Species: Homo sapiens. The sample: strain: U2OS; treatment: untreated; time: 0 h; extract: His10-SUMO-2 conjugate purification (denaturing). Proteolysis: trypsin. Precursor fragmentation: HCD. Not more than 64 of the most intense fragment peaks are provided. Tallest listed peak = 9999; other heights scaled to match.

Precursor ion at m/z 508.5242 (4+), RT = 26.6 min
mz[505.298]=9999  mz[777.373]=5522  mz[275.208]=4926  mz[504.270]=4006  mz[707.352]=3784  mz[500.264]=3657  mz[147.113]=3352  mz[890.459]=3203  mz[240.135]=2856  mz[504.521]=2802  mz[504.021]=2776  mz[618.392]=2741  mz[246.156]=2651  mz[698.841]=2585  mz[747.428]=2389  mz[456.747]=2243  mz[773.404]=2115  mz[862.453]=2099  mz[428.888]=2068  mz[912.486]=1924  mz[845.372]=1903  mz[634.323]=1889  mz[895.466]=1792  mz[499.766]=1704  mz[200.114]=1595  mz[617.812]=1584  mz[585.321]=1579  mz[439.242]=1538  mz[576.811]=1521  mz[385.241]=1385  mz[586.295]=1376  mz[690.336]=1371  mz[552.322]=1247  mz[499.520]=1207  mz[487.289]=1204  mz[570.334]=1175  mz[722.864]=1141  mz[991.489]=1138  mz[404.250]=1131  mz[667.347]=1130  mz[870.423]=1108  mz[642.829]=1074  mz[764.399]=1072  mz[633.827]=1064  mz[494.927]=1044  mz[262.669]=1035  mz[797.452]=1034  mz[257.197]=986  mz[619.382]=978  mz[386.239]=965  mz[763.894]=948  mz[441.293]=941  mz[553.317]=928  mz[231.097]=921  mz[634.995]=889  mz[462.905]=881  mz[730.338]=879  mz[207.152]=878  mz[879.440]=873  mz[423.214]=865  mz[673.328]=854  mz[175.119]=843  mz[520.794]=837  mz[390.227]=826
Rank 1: [Carbamyl]-RKIEQVDKEDEITEKK - 99%
Elemental formula: C85H147N25O32
Error: +1.6 ppm
Backbone bonds with an ion: 14 of 15
Species: Homo sapiens
Precursor neutral mass: 2030.068 Da
Assignments: 147.113 (y1) | 200.114 (b1) | 231.097 (internal-TE) | 257.197 (y2-18) | 275.208 (y2) | 386.239 (y3-18) | 390.227 (b6-18(2+)) | 404.250 (y3) | 423.214 (y7-17(2+)) | 428.888 (b10(3+)) | 441.293 (b3) | 456.747 (b7(2+)) | 487.289 (y4-18) | 504.021 (p-18(4+)) | 504.270 (p-17(4+)) | 504.521 (p-17(4+) 13C) | 505.298 (y4) | 520.794 (b8(2+)) | 552.322 (b4-18) | 553.317 (b4-17) | 570.334 (b4) | 576.811 (b9-17(2+)) | 585.321 (b9(2+)) | 586.295 (b14(3+)) | 617.812 (y10(2+)) | 633.827 (b10-18(2+)) | 634.323 (b10-17(2+)) | 642.829 (b10(2+)) | 667.347 (y11(2+)) | 698.841 (b11-17(2+)) | 707.352 (b11(2+)) | 722.864 (y12-17(2+)) | 747.428 (y6) | 763.894 (b12(2+)) | 764.399 (b12(2+) 13C) | 797.452 (b6) | 862.453 (y7) | 870.423 (b14-17(2+)) | 895.466 (b7-17) | 912.486 (b7) | 991.489 (y8)